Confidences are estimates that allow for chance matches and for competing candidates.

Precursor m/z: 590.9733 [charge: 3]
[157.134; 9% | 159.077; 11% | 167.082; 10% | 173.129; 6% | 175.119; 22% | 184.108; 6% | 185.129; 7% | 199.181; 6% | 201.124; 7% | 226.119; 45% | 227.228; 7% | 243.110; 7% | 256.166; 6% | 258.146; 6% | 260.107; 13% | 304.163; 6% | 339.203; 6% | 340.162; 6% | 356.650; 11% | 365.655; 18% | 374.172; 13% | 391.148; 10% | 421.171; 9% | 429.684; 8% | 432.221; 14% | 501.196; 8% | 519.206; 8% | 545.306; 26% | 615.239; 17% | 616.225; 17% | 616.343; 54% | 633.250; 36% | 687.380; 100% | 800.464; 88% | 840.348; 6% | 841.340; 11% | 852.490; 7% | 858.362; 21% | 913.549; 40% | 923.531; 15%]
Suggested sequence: QMMQNPQILAALQER
Assignment confidence: 99%
Alternative assignments: none in contention
Modifications: none | Calculated monoisotopic mass: 1769.8917 Da | Bond coverage: 12 of 14 | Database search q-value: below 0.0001 | Neutral mass: 1769.898 Da | Residues the ladder does not order: Q1-M2, P6-Q7
What each peak is:
| m/z | ion |
|---|---|
| 157.134 | LA-CO internal |
| 175.119 | y1 |
| 185.129 | LA internal |
| 226.119 | PQ internal |
| 243.110 | QN internal |
| 256.166 | LAA internal |
| 260.107 | b2 |
| 304.163 | y2 |
| 339.203 | PQI internal |
| 340.162 | QNP internal |
| 391.148 | b3 |
| 432.221 | y3 |
| 501.196 | b4-H2O |
| 519.206 | b4 |
| 545.306 | y4 |
| 615.239 | b5-H2O |
| 616.225 | b5-NH3 |
| 616.343 | y5 |
| 633.250 | b5 |
| 687.380 | y6 |
| 800.464 | y7 |
| 840.348 | b7-H2O |
| 841.340 | b7-NH3 |
| 858.362 | b7 |
| 913.549 | y8 |

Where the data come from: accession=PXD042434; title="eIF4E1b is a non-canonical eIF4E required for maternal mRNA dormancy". Sample from Danio rerio. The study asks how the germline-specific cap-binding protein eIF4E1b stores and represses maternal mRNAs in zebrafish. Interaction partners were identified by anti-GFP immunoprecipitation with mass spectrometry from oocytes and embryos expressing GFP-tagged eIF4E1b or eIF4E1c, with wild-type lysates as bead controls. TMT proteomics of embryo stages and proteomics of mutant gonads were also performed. Proteins were digested with trypsin. Fragmentation by HCD.